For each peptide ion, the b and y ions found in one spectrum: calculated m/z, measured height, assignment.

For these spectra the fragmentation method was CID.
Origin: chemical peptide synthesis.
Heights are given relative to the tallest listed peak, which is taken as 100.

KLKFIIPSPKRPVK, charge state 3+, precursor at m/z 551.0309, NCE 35
242.186 ... 6% (b2), 246.181 ... 1% (y2), 250.171 ... 1% (y4^2), 259.178 ... 1% (b4^2), 314.219 ... 1% (y5^2), 343.234 ... 2% (y3)
362.745 ... 13% (y6^2), 370.281 ... 4% (b3), 372.263 ... 3% (b6^2), 406.261 ... 5% (y7^2), 420.789 ... 3% (b7^2), 454.787 ... 29% (y8^2)
464.305 ... 8% (b8^2), 499.335 ... 7% (y4), 511.329 ... 11% (y9^2), 517.350 ... 5% (b4), 567.872 ... 9% (y10^2), 627.430 ... 4% (y5)
630.434 ... 8% (b5), 641.406 ... 29% (y11^2), 703.456 ... 2% (b12^2), 705.453 ... 75% (y12^2), 724.483 ... 16% (y6), 743.518 ... 27% (b6)
752.990 ... 37% (b13^2), 761.995 ... 100% (y13^2), 811.515 ... 4% (y7), 840.571 ... 2% (b7), 908.568 ... 31% (y8), 927.603 ... 4% (b8)
1021.652 ... 2% (y9), 1024.655 ... 1% (b9), 1134.736 ... 1% (y10), 1281.804 ... 1% (y11)

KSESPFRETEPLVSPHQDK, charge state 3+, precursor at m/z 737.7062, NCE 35
216.134 ... 1% (b2), 262.140 ... 2% (y2), 264.132 ... 1% (y4^2), 265.134 ... 1% (b5^2), 312.659 ... 1% (y5^2), 345.177 ... 2% (b3)
356.175 ... 1% (y6^2), 390.198 ... 3% (y3), 416.719 ... 1% (b7^2), 432.209 ... 1% (b4), 462.251 ... 1% (y8^2), 481.241 ... 2% (b8^2)
510.777 ... 12% (y9^2), 527.257 ... 7% (y4), 529.262 ... 1% (b5), 531.764 ... 3% (b9^2), 575.299 ... 1% (y10^2), 596.286 ... 20% (b10^2)
624.310 ... 18% (y5), 644.812 ... 8% (b11^2), 676.330 ... 2% (b6), 701.354 ... 18% (b12^2), 711.342 ... 25% (y6), 750.888 ... 13% (b13^2)
768.394 ... 1% (y13^2), 794.404 ... 11% (b14^2), 810.410 ... 17% (y7), 832.431 ... 1% (b7), 841.928 ... 1% (y14^2), 842.931 ... 2% (b15^2)
890.455 ... 20% (y15^2), 911.460 ... 15% (b16^2), 923.495 ... 5% (y8), 933.971 ... 26% (y16^2), 961.474 ... 3% (b8), 975.489 ... 12% (b17^2)
998.492 ... 19% (y17^2), 1020.547 ... 33% (y9), 1033.003 ... 23% (b18^2), 1042.008 ... 100% (y18^2), 1062.521 ... 2% (b9), 1149.590 ... 2% (y10)
1191.564 ... 16% (b10), 1250.638 ... 1% (y11), 1288.617 ... 1% (b11), 1379.680 ... 1% (y12), 1401.701 ... 1% (b12), 1500.769 ... 1% (b13)
1587.801 ... 1% (b14), 1682.850 ... 1% (y14)

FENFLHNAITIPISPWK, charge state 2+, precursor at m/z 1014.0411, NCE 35
333.192 ... 1% (y2), 391.161 ... 3% (b3), 430.245 ... 16% (y3), 471.276 ... 4% (y8^2), 487.230 ... 3% (b8^2), 517.277 ... 8% (y4)
538.230 ... 3% (b4), 563.337 ... 1% (y10^2), 594.296 ... 1% (b10^2), 620.358 ... 1% (y11^2), 630.361 ... 3% (y5), 651.314 ... 3% (b5)
688.888 ... 3% (y12^2), 699.364 ... 2% (b12^2), 727.414 ... 100% (y6), 745.430 ... 3% (y13^2), 755.906 ... 2% (b13^2), 788.373 ... 22% (b6)
818.964 ... 9% (y14^2), 840.498 ... 12% (y7), 875.986 ... 9% (y15^2), 902.416 ... 10% (b7), 940.507 ... 21% (y16^2), 940.988 ... 21% (b16^2)
941.545 ... 37% (y8), 973.453 ... 11% (b8), 1054.630 ... 14% (y9), 1086.537 ... 25% (b9), 1125.667 ... 15% (y10), 1187.584 ... 11% (b10)
1239.710 ... 26% (y11), 1300.668 ... 56% (b11), 1376.769 ... 32% (y12), 1397.721 ... 2% (b12), 1489.853 ... 6% (y13), 1510.805 ... 9% (b13)
1597.837 ... 8% (b14), 1636.921 ... 2% (y14), 1694.890 ... 1% (b15), 1750.964 ... 1% (y15), 1880.006 ... 1% (y16), 1880.969 ... 3% (b16)

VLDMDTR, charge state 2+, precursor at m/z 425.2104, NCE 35
175.119 ... 1% (y1), 213.160 ... 28% (b2), 276.167 ... 13% (y2), 319.134 ... 1% (y5^2), 328.187 ... 7% (b3), 375.676 ... 1% (y6^2)
391.194 ... 4% (y3), 459.227 ... 1% (b4), 522.234 ... 8% (y4), 574.254 ... 9% (b5), 637.261 ... 100% (y5), 675.302 ... 1% (b6)
750.345 ... 5% (y6)

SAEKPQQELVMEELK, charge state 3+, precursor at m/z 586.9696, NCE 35
195.123 ... 1% (y3^2), 257.137 ... 1% (b5^2), 260.197 ... 3% (y2), 288.119 ... 5% (b3), 321.166 ... 1% (b6^2), 325.165 ... 2% (y5^2)
385.196 ... 6% (b7^2), 389.239 ... 5% (y3), 416.214 ... 15% (b4), 431.241 ... 5% (y7^2), 449.717 ... 21% (b8^2), 495.762 ... 1% (y8^2)
506.259 ... 34% (b9^2), 513.267 ... 2% (b5), 518.282 ... 20% (y4), 555.793 ... 32% (b10^2), 559.792 ... 9% (y9^2), 621.313 ... 6% (b11^2)
641.325 ... 8% (b6), 649.323 ... 64% (y5), 672.347 ... 6% (y11^2), 685.835 ... 4% (b12^2), 736.395 ... 17% (y12^2), 748.391 ... 76% (y6)
750.356 ... 15% (b13^2), 769.384 ... 7% (b7), 800.916 ... 100% (y13^2), 806.898 ... 5% (b14^2), 836.435 ... 4% (y14^2), 861.475 ... 21% (y7)
898.427 ... 14% (b8), 990.518 ... 7% (y8), 1011.511 ... 8% (b9), 1110.579 ... 2% (b10), 1118.576 ... 1% (y9), 1241.620 ... 1% (b11)
1343.688 ... 1% (y11)

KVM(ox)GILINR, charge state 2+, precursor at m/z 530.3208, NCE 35
175.119 ... 6% (y1), 216.617 ... 1% (b4^2), 228.171 ... 11% (b2), 258.169 ... 1% (y4^2), 273.159 ... 1% (b5^2), 289.162 ... 11% (y2)
375.206 ... 6% (b3), 386.243 ... 1% (b7^2), 402.246 ... 25% (y3), 416.739 ... 10% (y7^2), 432.228 ... 2% (b4), 443.265 ... 1% (b8^2)
466.273 ... 19% (y8^2), 515.330 ... 56% (y4), 545.312 ... 9% (b5), 628.414 ... 13% (y5), 658.396 ... 11% (b6), 685.436 ... 82% (y6)
771.480 ... 10% (b7), 832.471 ... 100% (y7), 885.523 ... 7% (b8), 931.539 ... 56% (y8)

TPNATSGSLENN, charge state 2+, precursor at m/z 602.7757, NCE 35
199.108 ... 2% (b2), 247.104 ... 32% (y2), 313.151 ... 2% (b3), 376.146 ... 21% (y3), 384.188 ... 13% (b4), 485.235 ... 60% (b5)
489.230 ... 23% (y4), 572.267 ... 30% (b6), 576.262 ... 17% (y5), 629.289 ... 7% (b7), 633.284 ... 21% (y6), 716.321 ... 23% (b8)
720.316 ... 54% (y7), 821.364 ... 17% (y8), 829.405 ... 47% (b9), 892.401 ... 2% (y9), 958.448 ... 100% (b10), 1006.444 ... 1% (y10)
1072.491 ... 51% (b11)

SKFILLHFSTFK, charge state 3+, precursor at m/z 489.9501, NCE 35
147.113 ... 3% (y1), 182.105 ... 1% (b3^2), 198.118 ... 5% (y3^2), 216.134 ... 14% (b2), 238.647 ... 1% (b4^2), 294.181 ... 2% (y2)
295.189 ... 1% (b5^2), 315.168 ... 1% (y5^2), 351.731 ... 1% (b6^2), 363.203 ... 6% (b3), 383.698 ... 21% (y6^2), 395.229 ... 2% (y3)
420.261 ... 14% (b7^2), 440.240 ... 9% (y7^2), 476.287 ... 9% (b4), 482.261 ... 9% (y4), 496.782 ... 10% (y8^2), 537.311 ... 2% (b9^2)
553.324 ... 29% (y9^2), 587.835 ... 3% (b10^2), 589.371 ... 6% (b5), 626.858 ... 100% (y10^2), 629.329 ... 36% (y5), 661.369 ... 9% (b11^2)
690.906 ... 2% (y11^2), 702.455 ... 7% (b6), 766.388 ... 15% (y6), 839.514 ... 1% (b7), 879.472 ... 6% (y7), 986.582 ... 1% (b8)
992.556 ... 7% (y8), 1174.662 ... 1% (b10), 1252.709 ... 1% (y10)